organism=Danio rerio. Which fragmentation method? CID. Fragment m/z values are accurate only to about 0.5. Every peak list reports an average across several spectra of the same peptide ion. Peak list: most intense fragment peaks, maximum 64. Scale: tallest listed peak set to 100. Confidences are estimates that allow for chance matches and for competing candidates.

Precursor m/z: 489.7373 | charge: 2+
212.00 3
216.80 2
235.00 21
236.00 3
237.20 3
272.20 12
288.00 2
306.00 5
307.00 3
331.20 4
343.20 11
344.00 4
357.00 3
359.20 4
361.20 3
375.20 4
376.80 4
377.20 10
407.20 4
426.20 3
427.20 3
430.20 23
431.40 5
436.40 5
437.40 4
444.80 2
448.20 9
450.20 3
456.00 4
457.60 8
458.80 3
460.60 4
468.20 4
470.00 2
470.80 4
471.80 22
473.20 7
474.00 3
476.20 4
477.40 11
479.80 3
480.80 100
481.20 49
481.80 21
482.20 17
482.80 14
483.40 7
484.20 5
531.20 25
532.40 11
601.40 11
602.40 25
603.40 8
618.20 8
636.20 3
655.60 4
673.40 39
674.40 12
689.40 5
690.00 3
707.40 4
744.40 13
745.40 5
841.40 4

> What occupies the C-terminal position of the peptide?
Arginine [R].

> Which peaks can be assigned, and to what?
b2+ 235.00 | y2+ 272.20 | y3+ 343.20 | b4-H2O+ 359.20 | b4+ 377.20 | y4+ 430.20 | y4+ iso1 431.40 | b5+ 448.20 | p-H2O++ 480.80 | y5+ or b6-H2O+ 531.20 | y6+ 602.40 | y6+ iso1 603.40 | b7-H2O+ 618.20 | b7+ 636.20 | y7+ 673.40 | y7+ iso1 674.40 | b8+ 707.40 | y8+ 744.40 | y8+ iso1 745.40

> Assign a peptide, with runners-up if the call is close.
M(+15.99)SAAATSAPR
Confidence in the match: high, 99%

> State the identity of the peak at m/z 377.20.
The ion b4+ gives the peak at m/z 377.20; it corresponds to the first 4 residues (MSAA), charge 1+.

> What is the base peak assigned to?
m/z 480.80 is due to p-H2O++, that is, the whole peptide after loss of water.

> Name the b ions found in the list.
b2, b4, b5, b7 and b8.

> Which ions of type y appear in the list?
y2, y3, y4, y6, y7 and y8.